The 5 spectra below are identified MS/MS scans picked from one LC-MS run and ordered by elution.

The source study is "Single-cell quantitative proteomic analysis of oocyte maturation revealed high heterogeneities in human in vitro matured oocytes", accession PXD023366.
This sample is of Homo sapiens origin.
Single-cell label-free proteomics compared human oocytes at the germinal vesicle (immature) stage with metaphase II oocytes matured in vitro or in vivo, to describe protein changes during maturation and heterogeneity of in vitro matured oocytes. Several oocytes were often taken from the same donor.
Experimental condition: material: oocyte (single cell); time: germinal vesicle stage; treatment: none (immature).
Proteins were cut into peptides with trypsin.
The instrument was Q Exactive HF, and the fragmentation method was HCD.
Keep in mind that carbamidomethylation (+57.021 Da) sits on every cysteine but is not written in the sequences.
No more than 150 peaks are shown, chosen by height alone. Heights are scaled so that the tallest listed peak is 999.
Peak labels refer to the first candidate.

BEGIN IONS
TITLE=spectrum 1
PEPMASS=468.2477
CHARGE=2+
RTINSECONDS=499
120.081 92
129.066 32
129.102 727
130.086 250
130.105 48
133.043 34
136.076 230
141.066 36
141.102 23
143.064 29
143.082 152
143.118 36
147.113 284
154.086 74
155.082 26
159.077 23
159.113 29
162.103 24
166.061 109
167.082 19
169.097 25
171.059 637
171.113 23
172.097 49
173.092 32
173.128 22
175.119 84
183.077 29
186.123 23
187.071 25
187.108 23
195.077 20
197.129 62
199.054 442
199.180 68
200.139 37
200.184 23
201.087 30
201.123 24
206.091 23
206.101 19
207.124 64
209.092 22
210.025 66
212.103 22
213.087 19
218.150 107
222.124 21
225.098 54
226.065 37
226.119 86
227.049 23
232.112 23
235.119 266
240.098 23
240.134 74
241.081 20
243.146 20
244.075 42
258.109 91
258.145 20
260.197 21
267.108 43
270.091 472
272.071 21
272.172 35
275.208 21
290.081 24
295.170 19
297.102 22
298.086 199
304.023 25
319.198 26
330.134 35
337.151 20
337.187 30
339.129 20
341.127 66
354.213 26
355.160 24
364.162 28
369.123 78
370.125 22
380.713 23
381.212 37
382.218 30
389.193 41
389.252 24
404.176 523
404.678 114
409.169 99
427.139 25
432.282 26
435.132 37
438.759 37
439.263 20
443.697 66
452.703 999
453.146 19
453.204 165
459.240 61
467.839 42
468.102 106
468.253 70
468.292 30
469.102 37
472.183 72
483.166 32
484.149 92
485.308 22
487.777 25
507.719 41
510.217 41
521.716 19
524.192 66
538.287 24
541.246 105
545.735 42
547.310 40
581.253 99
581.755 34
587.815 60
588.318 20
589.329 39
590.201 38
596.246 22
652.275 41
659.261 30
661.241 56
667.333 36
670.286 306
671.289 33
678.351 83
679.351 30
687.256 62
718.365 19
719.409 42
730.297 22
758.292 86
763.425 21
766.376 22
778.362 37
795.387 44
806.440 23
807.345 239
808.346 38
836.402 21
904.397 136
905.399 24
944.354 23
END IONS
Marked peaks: 147.113 [y1]; 218.150 [y2]; 319.198 [y3]; 432.282 [y4]; 547.310 [y5]; 678.351 [y6]; 806.440 [y7]; 258.145 [b2]; 129.102 [y1-H2O]; 130.086 [y1-NH3]; 200.139 [y2-H2O]; 201.123 [y2-NH3]; 240.134 [b2-H2O]; 459.240 [precursor-H2O^2]; 130.105 [y1-H2O iso1]; 679.351 [y6 iso1]
Putative IDs: {"EKMDLTAK": "fairly confident, 90%"}
Matched intensity: 16%; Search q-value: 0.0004

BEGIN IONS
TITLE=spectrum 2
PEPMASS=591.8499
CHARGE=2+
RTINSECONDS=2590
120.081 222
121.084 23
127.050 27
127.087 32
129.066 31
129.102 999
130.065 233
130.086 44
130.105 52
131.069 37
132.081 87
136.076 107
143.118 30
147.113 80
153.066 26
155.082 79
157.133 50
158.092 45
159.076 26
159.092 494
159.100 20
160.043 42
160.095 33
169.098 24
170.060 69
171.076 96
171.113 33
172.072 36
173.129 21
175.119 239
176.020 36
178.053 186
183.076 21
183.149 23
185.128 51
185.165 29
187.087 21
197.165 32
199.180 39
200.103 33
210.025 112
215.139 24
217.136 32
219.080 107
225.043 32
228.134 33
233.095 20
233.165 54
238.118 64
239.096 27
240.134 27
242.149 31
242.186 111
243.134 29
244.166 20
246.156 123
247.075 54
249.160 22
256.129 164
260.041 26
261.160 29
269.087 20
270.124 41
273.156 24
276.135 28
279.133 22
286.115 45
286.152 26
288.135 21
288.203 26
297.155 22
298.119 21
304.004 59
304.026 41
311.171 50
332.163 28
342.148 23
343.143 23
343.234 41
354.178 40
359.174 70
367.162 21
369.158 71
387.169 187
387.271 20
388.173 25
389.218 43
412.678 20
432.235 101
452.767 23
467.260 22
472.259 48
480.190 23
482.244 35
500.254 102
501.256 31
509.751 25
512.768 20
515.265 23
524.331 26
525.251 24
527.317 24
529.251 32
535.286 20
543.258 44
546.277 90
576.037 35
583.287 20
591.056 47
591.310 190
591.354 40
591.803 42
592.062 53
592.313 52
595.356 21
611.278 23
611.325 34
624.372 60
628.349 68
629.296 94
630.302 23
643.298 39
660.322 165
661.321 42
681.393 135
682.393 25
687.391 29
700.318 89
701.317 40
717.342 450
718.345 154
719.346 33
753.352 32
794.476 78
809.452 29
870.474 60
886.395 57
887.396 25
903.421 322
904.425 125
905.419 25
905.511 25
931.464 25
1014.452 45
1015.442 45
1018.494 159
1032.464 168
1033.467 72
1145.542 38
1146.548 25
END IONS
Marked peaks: 147.113 [y1]; 343.234 [y3]; 527.317 [y5]; 624.372 [y6]; 681.393 [y7]; 794.476 [y8]; 261.160 [b2]; 389.218 [b3]; 129.102 [y1-H2O]; 130.086 [y1-NH3]; 905.511 [y9-NH3]; 452.767 [y9-H2O^2]; 233.165 [a2]; 120.081 [immonium F]; 121.084 [immonium F iso1]; 130.105 [y1-H2O iso1]; 682.393 [y7 iso1]
Putative IDs: {"LFQLGPPSPVK": "fairly confident, 90%"}
Matched intensity: 19%; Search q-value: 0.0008

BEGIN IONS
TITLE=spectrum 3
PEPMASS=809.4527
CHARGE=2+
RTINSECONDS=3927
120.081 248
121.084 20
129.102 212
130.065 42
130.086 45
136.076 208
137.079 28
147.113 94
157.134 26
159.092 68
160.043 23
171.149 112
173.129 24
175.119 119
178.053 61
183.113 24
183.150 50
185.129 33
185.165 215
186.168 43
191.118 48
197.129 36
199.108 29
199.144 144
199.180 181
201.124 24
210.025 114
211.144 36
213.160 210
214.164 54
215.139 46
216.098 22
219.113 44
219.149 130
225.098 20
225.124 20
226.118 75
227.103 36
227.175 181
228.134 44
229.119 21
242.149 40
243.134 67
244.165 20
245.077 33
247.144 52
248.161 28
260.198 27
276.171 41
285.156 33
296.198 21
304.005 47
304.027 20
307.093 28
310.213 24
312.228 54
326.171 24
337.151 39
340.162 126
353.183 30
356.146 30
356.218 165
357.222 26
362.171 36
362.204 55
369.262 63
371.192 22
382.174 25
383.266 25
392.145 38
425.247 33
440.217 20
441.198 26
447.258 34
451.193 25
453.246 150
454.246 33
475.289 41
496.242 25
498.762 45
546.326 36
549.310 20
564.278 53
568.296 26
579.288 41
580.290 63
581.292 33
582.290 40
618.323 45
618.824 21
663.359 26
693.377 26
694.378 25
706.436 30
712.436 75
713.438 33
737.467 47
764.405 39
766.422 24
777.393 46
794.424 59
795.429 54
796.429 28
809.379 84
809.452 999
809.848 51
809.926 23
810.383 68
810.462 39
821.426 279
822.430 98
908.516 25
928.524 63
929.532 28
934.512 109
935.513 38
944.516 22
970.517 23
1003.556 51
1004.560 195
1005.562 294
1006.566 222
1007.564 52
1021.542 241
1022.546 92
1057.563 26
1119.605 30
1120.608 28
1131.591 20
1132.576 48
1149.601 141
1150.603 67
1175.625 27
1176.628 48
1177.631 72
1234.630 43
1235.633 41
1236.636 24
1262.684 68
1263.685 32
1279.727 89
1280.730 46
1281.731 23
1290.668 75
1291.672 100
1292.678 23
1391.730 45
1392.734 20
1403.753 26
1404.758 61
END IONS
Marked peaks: 175.119 [y1]; 549.310 [y4]; 663.359 [y5]; 764.405 [y6]; 821.426 [y7]; 934.512 [y8]; 1021.542 [y9]; 1149.601 [y10]; 1262.684 [y11]; 1391.730 [y12]; 227.175 [b2]; 356.218 [b3]; 1131.591 [y10-H2O]; 1132.576 [y10-NH3]; 199.180 [a2]; 809.452 [precursor^2]; 353.183 [internal-ELQ-H2O]; 371.192 [internal-ELQ]; 120.081 [immonium F]; 121.084 [immonium F iso1]; 357.222 [b3 iso1]; 822.430 [y7 iso1]; 935.513 [y8 iso1]; 1022.546 [y9 iso1]; 1150.603 [y10 iso1]; 1263.685 [y11 iso1]; 1392.734 [y12 iso1]
Putative IDs: {"LLELQSIGTNNFLR": "confident, 99%"}
Matched intensity: 33%; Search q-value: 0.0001

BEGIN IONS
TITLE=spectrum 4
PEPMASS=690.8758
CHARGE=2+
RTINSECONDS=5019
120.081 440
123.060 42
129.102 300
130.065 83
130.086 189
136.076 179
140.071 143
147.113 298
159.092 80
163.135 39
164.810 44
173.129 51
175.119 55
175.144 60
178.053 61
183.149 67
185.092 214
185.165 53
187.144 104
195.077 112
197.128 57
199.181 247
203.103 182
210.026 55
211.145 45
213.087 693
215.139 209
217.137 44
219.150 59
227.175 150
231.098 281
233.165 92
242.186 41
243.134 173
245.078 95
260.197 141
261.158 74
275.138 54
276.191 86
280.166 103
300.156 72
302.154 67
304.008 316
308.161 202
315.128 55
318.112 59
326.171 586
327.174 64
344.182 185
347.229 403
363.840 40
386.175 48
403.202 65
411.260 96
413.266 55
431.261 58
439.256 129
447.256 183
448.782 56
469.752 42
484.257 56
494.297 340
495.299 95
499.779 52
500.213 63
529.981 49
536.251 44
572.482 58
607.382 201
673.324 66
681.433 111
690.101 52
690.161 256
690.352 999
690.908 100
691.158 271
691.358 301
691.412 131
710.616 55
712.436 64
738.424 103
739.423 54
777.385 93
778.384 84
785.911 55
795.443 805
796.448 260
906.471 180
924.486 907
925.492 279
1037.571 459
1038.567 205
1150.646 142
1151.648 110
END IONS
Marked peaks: 147.113 [y1]; 260.197 [y2]; 347.229 [y3]; 494.297 [y4]; 607.382 [y5]; 738.424 [y6]; 795.443 [y7]; 924.486 [y8]; 1037.571 [y9]; 1150.646 [y10]; 231.098 [b2]; 344.182 [b3]; 129.102 [y1-H2O]; 130.086 [y1-NH3]; 242.186 [y2-H2O]; 906.471 [y8-H2O]; 213.087 [b2-H2O]; 326.171 [b3-H2O]; 439.256 [b4-H2O]; 203.103 [a2]; 187.144 [internal-TL-CO]; 197.128 [internal-TL-H2O]; 199.181 [internal-LL-CO]; 215.139 [internal-TL]; 227.175 [internal-LL]; 233.165 [internal-LF-CO]; 243.134 [internal-LE]; 261.158 [internal-LF]; 300.156 [internal-LEG]; 302.154 [internal-GML]; 318.112 [internal-EGM]; 120.081 [immonium F]; 327.174 [b3-H2O iso1]; 495.299 [y4 iso1]; 739.423 [y6 iso1]; 796.448 [y7 iso1]; 925.492 [y8 iso1]; 1038.567 [y9 iso1]; 1151.648 [y10 iso1]
Putative IDs: {"ETLLEGMLFSLK": "confident, 99%"}
Matched intensity: 61%; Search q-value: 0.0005

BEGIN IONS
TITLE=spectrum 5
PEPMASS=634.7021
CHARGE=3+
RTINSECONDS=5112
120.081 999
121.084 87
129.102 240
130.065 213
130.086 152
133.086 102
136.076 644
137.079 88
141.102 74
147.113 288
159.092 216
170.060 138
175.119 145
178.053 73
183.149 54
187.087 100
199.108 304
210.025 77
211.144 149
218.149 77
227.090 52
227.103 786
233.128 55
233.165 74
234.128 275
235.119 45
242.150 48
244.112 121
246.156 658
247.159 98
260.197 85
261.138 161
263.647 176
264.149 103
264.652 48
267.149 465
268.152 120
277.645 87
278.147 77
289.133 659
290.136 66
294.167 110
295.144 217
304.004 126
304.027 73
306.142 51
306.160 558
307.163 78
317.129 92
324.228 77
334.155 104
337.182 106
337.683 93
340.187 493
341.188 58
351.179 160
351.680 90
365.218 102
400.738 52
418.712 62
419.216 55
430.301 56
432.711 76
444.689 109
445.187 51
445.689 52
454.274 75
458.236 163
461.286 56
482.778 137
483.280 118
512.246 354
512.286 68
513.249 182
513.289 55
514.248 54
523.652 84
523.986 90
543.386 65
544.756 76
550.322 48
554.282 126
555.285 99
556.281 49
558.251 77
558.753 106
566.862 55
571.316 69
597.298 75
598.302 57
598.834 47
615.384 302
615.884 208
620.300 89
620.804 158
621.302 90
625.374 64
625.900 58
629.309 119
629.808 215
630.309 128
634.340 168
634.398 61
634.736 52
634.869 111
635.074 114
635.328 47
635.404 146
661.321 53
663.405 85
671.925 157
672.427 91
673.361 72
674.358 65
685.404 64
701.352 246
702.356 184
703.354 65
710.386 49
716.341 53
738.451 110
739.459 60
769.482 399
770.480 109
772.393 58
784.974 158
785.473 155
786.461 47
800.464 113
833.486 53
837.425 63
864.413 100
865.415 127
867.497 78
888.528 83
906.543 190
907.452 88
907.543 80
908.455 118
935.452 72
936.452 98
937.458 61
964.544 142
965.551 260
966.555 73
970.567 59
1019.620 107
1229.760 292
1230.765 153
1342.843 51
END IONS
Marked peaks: 147.113 [y1]; 260.197 [y2]; 430.301 [y4]; 543.386 [y5]; 769.482 [y7]; 906.543 [y8]; 1019.620 [y9]; 566.862 [y10^2]; 1229.760 [y11]; 615.384 [y11^2]; 1342.843 [y12]; 671.925 [y12^2]; 784.974 [y14^2]; 523.652 [y14^3]; 334.155 [b2]; 129.102 [y1-H2O]; 130.086 [y1-NH3]; 888.528 [y8-H2O]; 306.160 [a2]; 324.228 [internal-LPL]; 340.187 [internal-PEL]; 461.286 [internal-PLLH]; 550.322 [internal-PELPL]; 663.405 [internal-PELPLL]; 120.081 [immonium F]; 159.092 [immonium W]; 121.084 [immonium F iso1]; 307.163 [a2 iso1]; 341.188 [internal-PEL iso1]; 523.986 [y14^3 iso1]; 615.884 [y11^2 iso1]; 672.427 [y12^2 iso1]; 770.480 [y7 iso1]; 785.473 [y14^2 iso1]; 907.543 [y8 iso1]; 1230.765 [y11 iso1]
Putative IDs: {"WFPELPLLHPEIGLLK": "confident, 99%"}
Matched intensity: 31%; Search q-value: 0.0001